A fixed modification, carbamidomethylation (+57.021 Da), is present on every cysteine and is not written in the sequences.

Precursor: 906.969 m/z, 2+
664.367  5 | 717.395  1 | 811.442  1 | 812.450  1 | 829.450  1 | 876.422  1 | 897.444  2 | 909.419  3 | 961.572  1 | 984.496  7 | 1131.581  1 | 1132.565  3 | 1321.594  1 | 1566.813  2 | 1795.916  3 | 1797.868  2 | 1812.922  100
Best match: EPLQK[hydroxyisobutyryl]FPDDVNPVTK
Confidence: very weak
Other candidates: nothing close
Observed mass: 1811.923 Da
Fragment assignments:
984.496 y9
1131.581 y10
829.450 b6
664.367 b5-H2O
811.442 b6-H2O

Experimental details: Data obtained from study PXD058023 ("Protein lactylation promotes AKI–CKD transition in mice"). Origin (species): Mus musculus. Sample details: material: kidney. The digestion used trypsin. Spectra were acquired on timsTOF Pro. Peaks come from MaxQuant's processed lists, in which most multiply charged fragments are given as 1+.